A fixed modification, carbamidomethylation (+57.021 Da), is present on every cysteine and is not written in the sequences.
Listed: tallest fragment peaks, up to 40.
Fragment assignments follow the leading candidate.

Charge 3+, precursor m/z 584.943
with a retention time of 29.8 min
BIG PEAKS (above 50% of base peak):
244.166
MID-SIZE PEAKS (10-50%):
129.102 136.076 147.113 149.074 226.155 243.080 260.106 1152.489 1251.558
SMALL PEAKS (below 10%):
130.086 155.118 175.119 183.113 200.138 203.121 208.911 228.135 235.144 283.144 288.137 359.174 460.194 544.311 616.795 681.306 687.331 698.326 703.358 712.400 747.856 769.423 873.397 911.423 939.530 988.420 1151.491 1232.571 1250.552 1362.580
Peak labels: 147.11 -> y1 +K | 244.17 -> y2 +P | 288.14 -> y5^2 +DTD | 703.36 -> y6 +K | 260.11 -> b2 +MQ | 359.17 -> b3 +V | 129.10 -> y1-H2O | 130.09 -> y1-NH3 | 226.16 -> y2-H2O | 243.08 -> b2-NH3 | 200.14 -> internal QV-CO | 228.14 -> internal QV | 136.08 -> Imm-Y
Possible peptides:
* MQVYDGENLKDTDPK - probable, 90%
Modifications: none | Calculated mass: 1751.8036 Da | Backbone bonds with an ion: 6 of 14 | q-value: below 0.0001

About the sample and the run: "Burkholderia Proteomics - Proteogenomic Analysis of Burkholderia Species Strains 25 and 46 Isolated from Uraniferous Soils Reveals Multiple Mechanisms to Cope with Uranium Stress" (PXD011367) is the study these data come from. The sample material stems from Burkholderia sp. H5.7(2011). Recorded for this sample: strain: SRS-46; genome: SAMN08567954; material: cells; treatment: uranyl nitrate; dose: 1000 µM uranium; time: 1 day; medium: 4 M medium with 0.04% yeast extract. Protein digestion was performed with trypsin. Acquired on Q Exactive.